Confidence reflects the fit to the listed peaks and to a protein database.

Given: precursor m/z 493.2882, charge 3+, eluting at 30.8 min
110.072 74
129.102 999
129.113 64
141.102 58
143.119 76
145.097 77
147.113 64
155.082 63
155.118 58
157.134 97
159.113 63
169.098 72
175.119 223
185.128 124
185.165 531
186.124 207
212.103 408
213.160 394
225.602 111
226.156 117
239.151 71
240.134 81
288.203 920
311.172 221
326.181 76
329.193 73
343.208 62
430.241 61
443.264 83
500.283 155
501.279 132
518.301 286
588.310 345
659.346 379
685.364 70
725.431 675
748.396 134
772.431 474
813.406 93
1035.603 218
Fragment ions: y1+ = 175.119, y2+ = 288.203, y4+ = 500.283, y6+ = 725.431, y9+ = 1035.603, y9++ = 518.301, b2+ = 186.124, b5+ = 443.264, b2-NH3+ = 169.098, b3-H2O+ = 239.151, b3-NH3+ = 240.134, b4-H2O+ = 326.181, int(VPN) = 311.172, imm. R = 129.113
Sequence: GKASVPNVPKPDLR - probable
Modifications: none
Formula: C65H112N20O19
Cleavages seen: 6 of 13
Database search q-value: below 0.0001
Taxon: Streptomyces peucetius
Measured neutral mass: 1476.843 Da

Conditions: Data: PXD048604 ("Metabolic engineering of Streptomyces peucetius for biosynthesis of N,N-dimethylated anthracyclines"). Sampled organism(s): Streptomyces peucetius subsp. caesius. Digestion of the proteins employed trypsin. Mass spectrometer: Q Exactive HF. Fragmentation method: HCD.